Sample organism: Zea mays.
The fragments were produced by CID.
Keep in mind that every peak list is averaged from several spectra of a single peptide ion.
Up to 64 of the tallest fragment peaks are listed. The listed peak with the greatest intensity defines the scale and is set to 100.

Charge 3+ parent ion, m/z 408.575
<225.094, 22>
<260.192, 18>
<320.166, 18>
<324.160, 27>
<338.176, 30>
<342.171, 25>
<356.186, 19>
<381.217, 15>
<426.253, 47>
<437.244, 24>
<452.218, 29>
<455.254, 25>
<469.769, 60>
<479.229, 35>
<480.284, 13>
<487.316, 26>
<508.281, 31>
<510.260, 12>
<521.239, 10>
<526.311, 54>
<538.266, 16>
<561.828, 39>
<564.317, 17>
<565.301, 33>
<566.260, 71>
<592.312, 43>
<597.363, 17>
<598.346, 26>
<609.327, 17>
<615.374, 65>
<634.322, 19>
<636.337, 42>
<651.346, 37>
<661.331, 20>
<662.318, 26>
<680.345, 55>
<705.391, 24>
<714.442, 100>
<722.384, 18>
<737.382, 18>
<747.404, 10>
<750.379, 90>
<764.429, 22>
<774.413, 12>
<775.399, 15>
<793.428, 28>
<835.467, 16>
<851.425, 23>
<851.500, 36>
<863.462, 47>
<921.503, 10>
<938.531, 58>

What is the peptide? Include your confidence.
TAISHVQNLIK
Estimated confidence: 99%
Next best: none

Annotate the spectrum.
260.192: y2 | 320.166: int(ISH-H2O) | 324.160: int(SHV) | 338.176: int(ISH) | 342.171: int(VQN) | 356.186: int(QNL) | 426.253: y7++ | 437.244: int(ISHV) | 452.218: int(SHVQ) | 455.254: int(VQNL) | 469.769: y8++ | 479.229: int(HVQN) | 487.316: y4 | 510.260: b5 | 526.311: y9++ | 561.828: y10++ | 598.346: y5-NH3 | 609.327: b6 | 615.374: y5 | 714.442: y6 | 737.382: b7 | 851.425: b8 | 851.500: y7 | 921.503: y8-NH3 | 938.531: y8

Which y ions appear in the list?
y2, y4, y5, y6, y7, y8, y9 and y10.

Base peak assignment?
The ion y6 accounts for m/z 714.442: the last 6 residues (VQNLIK), charge 1+.

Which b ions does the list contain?
b5, b6, b7 and b8.